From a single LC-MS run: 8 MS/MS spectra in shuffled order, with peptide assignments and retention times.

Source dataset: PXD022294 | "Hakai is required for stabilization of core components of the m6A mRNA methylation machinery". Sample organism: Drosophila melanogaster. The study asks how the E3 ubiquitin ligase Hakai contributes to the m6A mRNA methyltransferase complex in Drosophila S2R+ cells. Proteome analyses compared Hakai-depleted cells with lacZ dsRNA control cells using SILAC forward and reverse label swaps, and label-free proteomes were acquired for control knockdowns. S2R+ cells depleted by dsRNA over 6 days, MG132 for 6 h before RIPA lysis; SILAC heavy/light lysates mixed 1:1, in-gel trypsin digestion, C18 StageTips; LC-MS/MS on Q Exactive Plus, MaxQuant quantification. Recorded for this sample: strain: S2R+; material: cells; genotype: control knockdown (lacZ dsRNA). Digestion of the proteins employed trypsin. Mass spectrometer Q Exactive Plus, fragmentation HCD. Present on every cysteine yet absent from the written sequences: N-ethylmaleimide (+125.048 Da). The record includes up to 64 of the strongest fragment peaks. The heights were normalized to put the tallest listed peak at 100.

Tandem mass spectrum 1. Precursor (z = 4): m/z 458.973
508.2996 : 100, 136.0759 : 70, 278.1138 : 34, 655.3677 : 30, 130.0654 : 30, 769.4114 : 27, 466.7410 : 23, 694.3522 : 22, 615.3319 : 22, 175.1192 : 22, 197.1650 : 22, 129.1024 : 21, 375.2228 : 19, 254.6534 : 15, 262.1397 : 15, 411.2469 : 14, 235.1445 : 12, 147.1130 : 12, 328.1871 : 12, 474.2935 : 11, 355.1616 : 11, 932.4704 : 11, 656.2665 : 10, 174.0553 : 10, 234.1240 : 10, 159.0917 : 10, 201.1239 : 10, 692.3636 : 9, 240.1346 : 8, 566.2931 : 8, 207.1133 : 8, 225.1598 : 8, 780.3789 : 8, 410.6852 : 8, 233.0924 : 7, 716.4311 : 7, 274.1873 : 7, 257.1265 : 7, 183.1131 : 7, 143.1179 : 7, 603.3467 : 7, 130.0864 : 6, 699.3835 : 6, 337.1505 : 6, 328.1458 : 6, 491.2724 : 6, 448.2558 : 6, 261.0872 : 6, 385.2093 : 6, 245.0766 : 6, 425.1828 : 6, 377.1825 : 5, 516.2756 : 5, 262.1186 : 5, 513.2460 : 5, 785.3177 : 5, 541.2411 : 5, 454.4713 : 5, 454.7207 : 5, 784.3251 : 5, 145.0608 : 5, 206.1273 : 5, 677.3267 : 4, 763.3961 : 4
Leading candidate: QKDWDEVYNFPHVR
Confidence: firm
Explained peaks:
508.2996	y4
136.0759	imm(Y)
278.1138	internal-YN
655.3677	y5
769.4114	y6
466.7410	y7++
175.1192	y1
254.6534	y4++
411.2469	y3
328.1871	y5++
355.1616	b3-NH3
932.4704	y7
656.2665	b5-NH3
234.1240	internal-NF-CO
159.0917	imm(W)
240.1346	b2-NH3
274.1873	y2
337.1505	b5++
328.1458	b5-H2O++
491.2724	y4-NH3
385.2093	y6++
245.0766	internal-DE
425.1828	internal-YNF
377.1825	internal-VYN
516.2756	y8++
262.1186	internal-NF
785.3177	b6-NH3
541.2411	b4-NH3
454.4713	precursor-H2O++++
454.7207	precursor-NH3++++
784.3251	b6-H2O
206.1273	y3++
Elution time: 125.5 minutes

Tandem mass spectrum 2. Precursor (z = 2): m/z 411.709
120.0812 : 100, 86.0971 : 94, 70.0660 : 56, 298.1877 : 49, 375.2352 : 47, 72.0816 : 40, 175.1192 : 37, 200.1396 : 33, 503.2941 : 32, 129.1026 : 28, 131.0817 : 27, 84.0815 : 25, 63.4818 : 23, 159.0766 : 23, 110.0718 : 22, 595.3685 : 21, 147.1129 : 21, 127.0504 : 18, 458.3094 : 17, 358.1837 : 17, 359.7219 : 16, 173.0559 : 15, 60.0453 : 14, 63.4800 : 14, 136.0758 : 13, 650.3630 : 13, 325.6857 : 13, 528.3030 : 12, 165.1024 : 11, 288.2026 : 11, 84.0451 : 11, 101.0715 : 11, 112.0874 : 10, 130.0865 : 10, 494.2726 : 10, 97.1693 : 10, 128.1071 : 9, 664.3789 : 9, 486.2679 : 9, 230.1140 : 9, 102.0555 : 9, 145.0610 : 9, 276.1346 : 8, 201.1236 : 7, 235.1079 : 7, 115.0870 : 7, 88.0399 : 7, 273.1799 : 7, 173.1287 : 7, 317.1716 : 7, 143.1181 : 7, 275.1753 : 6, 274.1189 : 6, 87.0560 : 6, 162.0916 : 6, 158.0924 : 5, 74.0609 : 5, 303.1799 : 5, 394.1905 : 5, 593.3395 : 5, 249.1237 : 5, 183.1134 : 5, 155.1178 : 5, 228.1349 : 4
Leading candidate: GDFQSLR
Confidence: firm
Explained peaks:
120.0812	imm(F)
86.0971	imm(L/I)
375.2352	y3
175.1192	y1
503.2941	y4
173.0559	b2
60.0453	imm(S)
650.3630	y5
325.6857	y5++
288.2026	y2
84.0451	imm(Q-NH3)
101.0715	imm(Q)
112.0874	imm(R-NH3)
486.2679	y4-NH3
145.0610	a2
88.0399	imm(D)
317.1716	y5-NH3++
158.0924	y1-NH3
Elution time: 60.1 minutes

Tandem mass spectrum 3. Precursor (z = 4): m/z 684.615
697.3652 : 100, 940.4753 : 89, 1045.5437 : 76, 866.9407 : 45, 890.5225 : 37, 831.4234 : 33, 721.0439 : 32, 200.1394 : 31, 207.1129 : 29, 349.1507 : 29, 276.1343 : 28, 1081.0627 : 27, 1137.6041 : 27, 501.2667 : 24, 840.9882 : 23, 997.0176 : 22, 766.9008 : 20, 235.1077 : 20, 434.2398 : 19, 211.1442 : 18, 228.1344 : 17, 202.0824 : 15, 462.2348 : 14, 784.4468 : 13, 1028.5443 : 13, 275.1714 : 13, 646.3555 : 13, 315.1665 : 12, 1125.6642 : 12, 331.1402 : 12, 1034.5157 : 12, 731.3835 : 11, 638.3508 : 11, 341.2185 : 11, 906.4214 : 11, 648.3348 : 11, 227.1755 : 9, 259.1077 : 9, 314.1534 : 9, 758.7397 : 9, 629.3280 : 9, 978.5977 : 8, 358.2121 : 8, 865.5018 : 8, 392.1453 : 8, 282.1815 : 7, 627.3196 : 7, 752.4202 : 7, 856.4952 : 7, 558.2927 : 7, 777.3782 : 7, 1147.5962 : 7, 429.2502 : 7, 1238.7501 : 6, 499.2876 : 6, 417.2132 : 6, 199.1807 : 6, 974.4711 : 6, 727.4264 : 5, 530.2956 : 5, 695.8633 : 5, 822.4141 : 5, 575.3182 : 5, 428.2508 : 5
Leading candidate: FSNILAPIFAEAADKIKEEFPEAGK
Confidence: firm
Explained peaks:
697.3652	y19+++
940.4753	y17++
1045.5437	y19++
866.9407	y16++
831.4234	y15++
721.0439	y20+++
200.1394	internal-NI-CO
207.1129	a2
349.1507	b3
1081.0627	y20++
1137.6041	y21++
501.2667	y5
997.0176	y18++
766.9008	y14++
235.1077	b2
434.2398	a4
211.1442	internal-PI
228.1344	internal-NI
202.0824	internal-SN
462.2348	b4
275.1714	y3
646.3555	b6
315.1665	internal-SNI
331.1402	b3-H2O
1034.5157	y9
731.3835	y13++
638.3508	y11++
341.2185	internal-NIL
906.4214	y8
648.3348	y6
227.1755	internal-IL
758.7397	y21+++
629.3280	b6-NH3
358.2121	internal-PIF
282.1815	internal-LAP
627.3196	y17+++
856.4952	b8
558.2927	b5-NH3
777.3782	y7
1147.5962	y10
429.2502	internal-APIF
199.1807	internal-IL-CO
695.8633	y12++
822.4141	y15-H2O++
575.3182	b5
428.2508	internal-SNIL
Elution time: 214.6 minutes

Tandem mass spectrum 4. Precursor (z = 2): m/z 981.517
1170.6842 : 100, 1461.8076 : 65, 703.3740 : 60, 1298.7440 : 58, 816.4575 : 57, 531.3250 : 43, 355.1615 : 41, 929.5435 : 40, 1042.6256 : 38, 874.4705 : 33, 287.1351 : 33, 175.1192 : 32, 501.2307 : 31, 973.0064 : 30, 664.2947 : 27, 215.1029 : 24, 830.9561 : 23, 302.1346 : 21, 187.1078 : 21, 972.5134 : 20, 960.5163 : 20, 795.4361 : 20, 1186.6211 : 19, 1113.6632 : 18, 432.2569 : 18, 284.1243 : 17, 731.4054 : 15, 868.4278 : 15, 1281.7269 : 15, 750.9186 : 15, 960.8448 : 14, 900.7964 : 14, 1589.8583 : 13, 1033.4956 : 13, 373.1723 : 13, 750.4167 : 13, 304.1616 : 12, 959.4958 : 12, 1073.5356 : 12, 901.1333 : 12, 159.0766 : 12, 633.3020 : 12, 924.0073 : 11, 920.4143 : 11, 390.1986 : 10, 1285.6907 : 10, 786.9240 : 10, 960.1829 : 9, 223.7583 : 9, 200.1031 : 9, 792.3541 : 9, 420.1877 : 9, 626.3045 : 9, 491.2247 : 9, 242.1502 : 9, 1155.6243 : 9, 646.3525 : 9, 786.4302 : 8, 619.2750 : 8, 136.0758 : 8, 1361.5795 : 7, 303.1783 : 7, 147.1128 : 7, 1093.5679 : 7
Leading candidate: DVSAQYQGALLLGDVKER
Confidence: firm
Explained peaks:
1170.6842	y11
1461.8076	y13
703.3740	y6
1298.7440	y12
816.4575	y7
531.3250	y4
355.1615	b4-H2O
929.5435	y8
1042.6256	y9
874.4705	y16++
287.1351	y2-NH3
175.1192	y1
501.2307	b5
973.0064	precursor-NH3++
664.2947	b6
215.1029	b2
830.9561	y15++
302.1346	b3
187.1078	a2
972.5134	precursor-H2O++
795.4361	y14++
1113.6632	y10
432.2569	y3
284.1243	b3-H2O
731.4054	y13++
1281.7269	y12-NH3
1589.8583	y14
1033.4956	b10
373.1723	b4
304.1616	y2
159.0766	internal-SA
924.0073	y17++
920.4143	b9
786.9240	y14-NH3++
200.1031	internal-AQ
792.3541	b7
420.1877	internal-QYQ
491.2247	internal-AQYQ
242.1502	internal-GAL
646.3525	y5
786.4302	y14-H2O++
136.0758	imm(Y)
Elution time: 148.7 minutes

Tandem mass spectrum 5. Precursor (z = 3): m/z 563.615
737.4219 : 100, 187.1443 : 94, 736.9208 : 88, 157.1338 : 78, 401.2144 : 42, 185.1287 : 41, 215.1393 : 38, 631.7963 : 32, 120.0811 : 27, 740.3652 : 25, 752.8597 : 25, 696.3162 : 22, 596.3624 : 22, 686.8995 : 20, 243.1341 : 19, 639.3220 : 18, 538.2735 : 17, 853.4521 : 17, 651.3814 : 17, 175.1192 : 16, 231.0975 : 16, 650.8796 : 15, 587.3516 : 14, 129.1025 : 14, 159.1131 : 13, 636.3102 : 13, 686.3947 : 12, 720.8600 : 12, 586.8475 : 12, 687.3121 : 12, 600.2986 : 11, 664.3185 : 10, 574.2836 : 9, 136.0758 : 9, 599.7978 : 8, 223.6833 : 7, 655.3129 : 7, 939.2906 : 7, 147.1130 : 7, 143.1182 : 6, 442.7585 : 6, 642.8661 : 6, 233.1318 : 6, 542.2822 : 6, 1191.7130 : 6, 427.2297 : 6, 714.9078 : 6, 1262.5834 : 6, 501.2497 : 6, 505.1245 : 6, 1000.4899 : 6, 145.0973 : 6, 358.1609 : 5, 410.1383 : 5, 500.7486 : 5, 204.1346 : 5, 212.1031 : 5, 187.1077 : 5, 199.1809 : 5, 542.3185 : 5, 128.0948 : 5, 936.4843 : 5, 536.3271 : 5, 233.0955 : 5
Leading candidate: ALLEDFM[+15.9949]LTTHPER
Confidence: firm
Explained peaks:
157.1338	a2
401.2144	y3
185.1287	b2
631.7963	y10++
120.0811	imm(F)
740.3652	y6
752.8597	y12++
696.3162	y11++
639.3220	y5
538.2735	y4
853.4521	y7
175.1192	y1
720.8600	y12-CH4SO++
687.3121	y11-H2O++
600.2986	y10-CH4SO++ isotope
664.3185	y11-CH4SO++
574.2836	y9++
599.7978	y10-CH4SO++
542.2822	b5
427.2297	y7++
1262.5834	y10
501.2497	y8++ isotope
1000.4899	y8
358.1609	internal-LED
410.1383	internal-DFM[+15.9949]
500.7486	y8++
936.4843	y8-CH4SO
Elution time: 146.3 minutes

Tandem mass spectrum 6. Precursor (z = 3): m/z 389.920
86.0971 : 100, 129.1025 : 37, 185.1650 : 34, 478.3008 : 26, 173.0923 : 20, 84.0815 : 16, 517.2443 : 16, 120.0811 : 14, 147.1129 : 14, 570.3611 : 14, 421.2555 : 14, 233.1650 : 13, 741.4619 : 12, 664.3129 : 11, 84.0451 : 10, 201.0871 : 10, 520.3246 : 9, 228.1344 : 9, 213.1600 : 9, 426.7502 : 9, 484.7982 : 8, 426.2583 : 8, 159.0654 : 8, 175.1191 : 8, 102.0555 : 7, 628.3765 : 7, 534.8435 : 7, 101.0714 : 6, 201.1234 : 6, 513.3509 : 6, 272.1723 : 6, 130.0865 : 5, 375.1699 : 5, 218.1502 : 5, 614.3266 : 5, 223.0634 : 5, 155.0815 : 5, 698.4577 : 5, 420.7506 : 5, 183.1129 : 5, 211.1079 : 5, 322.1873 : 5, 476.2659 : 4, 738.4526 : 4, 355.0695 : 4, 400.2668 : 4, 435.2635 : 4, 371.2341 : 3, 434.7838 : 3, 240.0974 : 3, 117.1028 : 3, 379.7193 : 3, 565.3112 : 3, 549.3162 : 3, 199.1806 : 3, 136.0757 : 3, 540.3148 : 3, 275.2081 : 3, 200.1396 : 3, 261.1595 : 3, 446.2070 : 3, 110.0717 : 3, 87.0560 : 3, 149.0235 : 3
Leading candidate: VISGIKPAALAK
Confidence: firm
Explained peaks:
86.0971	imm(L/I)
129.1025	y1-H2O
185.1650	a2
478.3008	y10++
84.0815	imm(K-NH3)
147.1129	y1
570.3611	y6
213.1600	b2
534.8435	y11++
201.1234	y2-NH3
130.0865	y1-NH3
218.1502	y2
698.4577	y7
434.7838	y9++
200.1396	y2-H2O
Probable co-eluting peptide: AEVQLDIKPR (3+, m/z 390.23): y1 175.1191, b2 201.0871, y2 272.1723, y3 400.2668, y4 513.3509, y5 628.3765, y6 741.4619
Elution time: 85.0 minutes

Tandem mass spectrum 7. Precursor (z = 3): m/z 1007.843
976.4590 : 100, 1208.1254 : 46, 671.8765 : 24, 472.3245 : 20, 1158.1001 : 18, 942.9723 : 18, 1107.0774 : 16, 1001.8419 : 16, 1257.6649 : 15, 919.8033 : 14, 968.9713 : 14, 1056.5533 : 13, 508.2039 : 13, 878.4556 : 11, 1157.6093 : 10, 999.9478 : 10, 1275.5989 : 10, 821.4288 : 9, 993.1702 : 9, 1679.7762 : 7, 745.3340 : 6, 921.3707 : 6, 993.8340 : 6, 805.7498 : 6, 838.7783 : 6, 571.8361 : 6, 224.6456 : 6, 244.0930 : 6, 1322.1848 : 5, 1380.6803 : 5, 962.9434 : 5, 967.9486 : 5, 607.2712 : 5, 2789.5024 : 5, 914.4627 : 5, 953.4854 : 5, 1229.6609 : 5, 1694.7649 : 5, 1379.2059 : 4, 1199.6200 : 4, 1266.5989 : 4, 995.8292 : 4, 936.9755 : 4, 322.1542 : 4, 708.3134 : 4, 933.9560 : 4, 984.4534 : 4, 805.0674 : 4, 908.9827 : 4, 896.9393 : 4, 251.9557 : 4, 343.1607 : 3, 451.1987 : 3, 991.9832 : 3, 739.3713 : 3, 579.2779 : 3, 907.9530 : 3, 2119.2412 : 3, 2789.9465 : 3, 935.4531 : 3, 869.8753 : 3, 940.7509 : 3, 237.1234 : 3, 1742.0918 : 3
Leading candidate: YTNEVTTTVKENPSDAENRITADLALR
Confidence: firm
Explained peaks:
1208.1254	y22++
671.8765	y12++
472.3245	y4
942.9723	y17++
1107.0774	y20++
1001.8419	precursor-H2O+++
1257.6649	y23++
919.8033	y25+++
1056.5533	y19++
508.2039	b4
878.4556	y16++
1157.6093	y21++
1275.5989	b23++
821.4288	y15++
1679.7762	b15
571.8361	y10++
244.0930	internal-NE
1322.1848	y24++
1380.6803	b12
607.2712	b5
953.4854	y26+++
1379.2059	y25++
1199.6200	y22-NH3++
708.3134	b6
933.9560	y17-H2O++
343.1607	internal-NEV
739.3713	b13++
579.2779	a5
237.1234	a2
Elution time: 145.7 minutes

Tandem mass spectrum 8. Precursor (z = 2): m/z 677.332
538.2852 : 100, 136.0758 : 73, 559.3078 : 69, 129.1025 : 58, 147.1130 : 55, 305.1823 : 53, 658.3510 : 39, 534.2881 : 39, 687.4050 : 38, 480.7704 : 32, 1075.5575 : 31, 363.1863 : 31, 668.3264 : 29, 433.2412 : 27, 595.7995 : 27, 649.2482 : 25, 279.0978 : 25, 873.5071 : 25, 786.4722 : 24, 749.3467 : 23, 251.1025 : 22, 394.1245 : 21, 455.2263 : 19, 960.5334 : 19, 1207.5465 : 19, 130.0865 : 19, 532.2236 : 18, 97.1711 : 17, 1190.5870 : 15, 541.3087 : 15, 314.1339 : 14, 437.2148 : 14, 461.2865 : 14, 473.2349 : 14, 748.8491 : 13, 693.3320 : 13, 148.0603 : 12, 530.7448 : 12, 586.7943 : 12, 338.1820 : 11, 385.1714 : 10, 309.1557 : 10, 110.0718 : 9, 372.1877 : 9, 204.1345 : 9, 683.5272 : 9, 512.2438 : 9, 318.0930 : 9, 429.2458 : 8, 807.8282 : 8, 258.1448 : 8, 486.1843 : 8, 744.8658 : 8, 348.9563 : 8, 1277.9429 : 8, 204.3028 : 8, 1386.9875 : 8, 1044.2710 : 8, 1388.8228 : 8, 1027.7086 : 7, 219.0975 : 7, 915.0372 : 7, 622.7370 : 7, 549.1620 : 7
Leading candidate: YDDSSVKPVSEK
Confidence: firm
Explained peaks:
538.2852	y10++
136.0758	imm(Y)
559.3078	y5
129.1025	y1-H2O
147.1130	y1
687.4050	y6
480.7704	y9++
1075.5575	y10
363.1863	y3
668.3264	precursor-H2O++
595.7995	y11++
649.2482	b6-H2O
279.0978	b2
873.5071	y8
786.4722	y7
251.1025	a2
394.1245	b3
960.5334	y9
1207.5465	b11
130.0865	y1-NH3
1190.5870	y11
530.7448	b10-H2O++
586.7943	y11-H2O++
318.0930	internal-DDS
258.1448	y2-H2O
Elution time: 42.1 minutes